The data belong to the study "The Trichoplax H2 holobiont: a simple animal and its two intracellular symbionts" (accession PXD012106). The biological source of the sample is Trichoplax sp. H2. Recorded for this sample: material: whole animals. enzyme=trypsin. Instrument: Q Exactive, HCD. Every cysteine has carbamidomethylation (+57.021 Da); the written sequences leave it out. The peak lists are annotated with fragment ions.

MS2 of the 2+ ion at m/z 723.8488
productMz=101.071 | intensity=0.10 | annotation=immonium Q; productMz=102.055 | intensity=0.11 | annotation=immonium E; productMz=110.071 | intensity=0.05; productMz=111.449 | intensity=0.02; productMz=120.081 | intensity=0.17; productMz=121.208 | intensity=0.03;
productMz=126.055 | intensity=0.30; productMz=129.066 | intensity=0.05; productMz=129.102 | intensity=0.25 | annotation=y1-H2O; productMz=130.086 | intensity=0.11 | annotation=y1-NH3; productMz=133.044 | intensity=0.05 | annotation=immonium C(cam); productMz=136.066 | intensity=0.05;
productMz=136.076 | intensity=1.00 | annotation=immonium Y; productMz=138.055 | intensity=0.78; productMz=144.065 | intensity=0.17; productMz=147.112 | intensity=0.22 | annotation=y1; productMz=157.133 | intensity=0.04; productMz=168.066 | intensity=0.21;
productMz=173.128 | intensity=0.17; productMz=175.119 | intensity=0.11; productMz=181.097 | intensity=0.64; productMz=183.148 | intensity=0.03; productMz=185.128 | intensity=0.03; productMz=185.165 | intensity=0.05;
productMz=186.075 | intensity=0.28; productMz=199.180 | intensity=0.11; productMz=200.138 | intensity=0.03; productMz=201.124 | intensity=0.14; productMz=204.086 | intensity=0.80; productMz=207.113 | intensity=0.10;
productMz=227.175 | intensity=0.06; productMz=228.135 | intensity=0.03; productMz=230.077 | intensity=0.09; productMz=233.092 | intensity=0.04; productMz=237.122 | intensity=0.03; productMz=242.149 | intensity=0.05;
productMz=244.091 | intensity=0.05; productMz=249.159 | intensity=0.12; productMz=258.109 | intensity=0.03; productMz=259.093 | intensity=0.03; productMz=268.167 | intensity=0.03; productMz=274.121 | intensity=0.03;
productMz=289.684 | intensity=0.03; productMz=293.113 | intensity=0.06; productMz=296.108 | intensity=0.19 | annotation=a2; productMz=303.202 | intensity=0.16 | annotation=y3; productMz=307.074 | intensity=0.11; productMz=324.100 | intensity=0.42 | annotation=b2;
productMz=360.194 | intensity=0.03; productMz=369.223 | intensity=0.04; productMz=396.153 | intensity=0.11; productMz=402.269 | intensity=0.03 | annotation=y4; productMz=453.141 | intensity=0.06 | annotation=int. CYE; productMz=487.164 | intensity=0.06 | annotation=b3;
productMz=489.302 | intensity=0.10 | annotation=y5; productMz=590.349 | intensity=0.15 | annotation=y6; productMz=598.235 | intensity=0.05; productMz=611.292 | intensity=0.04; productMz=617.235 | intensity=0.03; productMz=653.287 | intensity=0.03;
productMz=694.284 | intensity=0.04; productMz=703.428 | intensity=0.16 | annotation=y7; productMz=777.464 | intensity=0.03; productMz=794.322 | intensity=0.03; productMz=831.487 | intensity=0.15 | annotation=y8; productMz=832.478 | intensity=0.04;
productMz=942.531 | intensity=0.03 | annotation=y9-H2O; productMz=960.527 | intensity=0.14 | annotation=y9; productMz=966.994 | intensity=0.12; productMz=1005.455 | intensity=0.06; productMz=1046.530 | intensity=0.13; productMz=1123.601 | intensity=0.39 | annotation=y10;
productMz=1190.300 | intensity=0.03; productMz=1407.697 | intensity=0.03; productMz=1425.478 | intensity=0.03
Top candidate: YCYEQLTSVGVK
Posterior probability: 0.99
Could also be: none in contention
Theoretical neutral mass: 1445.6861 Da
Share of listed intensity explained: 39%
Backbone bonds with an ion: 9 of 11
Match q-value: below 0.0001
Measured neutral mass: 1445.683 Da
Order not shown by the fragments: Y1-C2, G10-V11